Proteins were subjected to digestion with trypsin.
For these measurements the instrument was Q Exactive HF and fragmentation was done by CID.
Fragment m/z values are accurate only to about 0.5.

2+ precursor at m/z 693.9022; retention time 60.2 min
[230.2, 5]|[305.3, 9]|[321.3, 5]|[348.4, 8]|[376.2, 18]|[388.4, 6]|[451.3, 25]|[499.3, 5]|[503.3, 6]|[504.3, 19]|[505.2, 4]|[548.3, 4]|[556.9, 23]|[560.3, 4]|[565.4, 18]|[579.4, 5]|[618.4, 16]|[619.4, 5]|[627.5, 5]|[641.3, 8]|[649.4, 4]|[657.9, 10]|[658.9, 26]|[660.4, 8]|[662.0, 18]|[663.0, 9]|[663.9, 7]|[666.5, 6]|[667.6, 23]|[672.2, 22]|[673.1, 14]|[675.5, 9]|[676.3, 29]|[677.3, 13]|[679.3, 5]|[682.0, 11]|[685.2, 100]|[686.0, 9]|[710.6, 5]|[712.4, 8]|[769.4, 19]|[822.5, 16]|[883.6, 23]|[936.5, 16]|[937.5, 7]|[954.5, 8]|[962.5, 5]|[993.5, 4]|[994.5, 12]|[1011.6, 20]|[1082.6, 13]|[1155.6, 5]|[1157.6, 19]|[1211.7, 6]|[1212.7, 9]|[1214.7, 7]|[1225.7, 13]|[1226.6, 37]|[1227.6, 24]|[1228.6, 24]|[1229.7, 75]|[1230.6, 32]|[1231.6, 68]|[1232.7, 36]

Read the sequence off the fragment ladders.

With a charge of 2+, the precursor at m/z 693.9022 amounts to 1385.790 Da as a neutral molecule.

y series, reading in from the C-terminus, initial value water plus a proton (19.018):
y1 451.3: +432.3 = K(+304.21)
y2 565.4: +114.1 = N
y3 712.4: +147.0 = F
y4 769.4: +57.0 = G
y5 883.6: +114.2 = N
y6 1011.6: +128.0 = Q
Last y ion to whole peptide (MH+): 375.2 = A with the terminal +304.21

b-ion series, N-terminus onward, starting at 1.007 (a proton):
b1 376.2: +375.2 = A with the terminal +304.21
b2 504.3: +128.1 = Q
b3 618.4: +114.1 = N
b4 675.5: +57.1 = G
b5 822.5: +147.0 = F
b6 936.5: +114.0 = N
Remaining mass between the last b ion and MH+ - H2O: 432.3 = K(+304.21)

Peptide: [TMTpro]-AQNGFNK[TMTpro] | calculated mass: 1385.791 Da.

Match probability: 99%
Ion assignments: a1+ 348.4 | b1+ 376.2 | y1+ 451.3 | b2+ 504.3 | b2+ iso1 505.2 | y2-NH3+ 548.3 | y2+ 565.4 | b3+ 618.4 | b3+ iso1 619.4 | b4+ 675.5 | precursor-H2O++ 685.2 | y3+ 712.4 | y4+ 769.4 | b5+ 822.5 | y5+ 883.6 | b6+ 936.5 | b6+ iso1 937.5 | y6-H2O+ 993.5 | y6-NH3+ 994.5 | y6+ 1011.6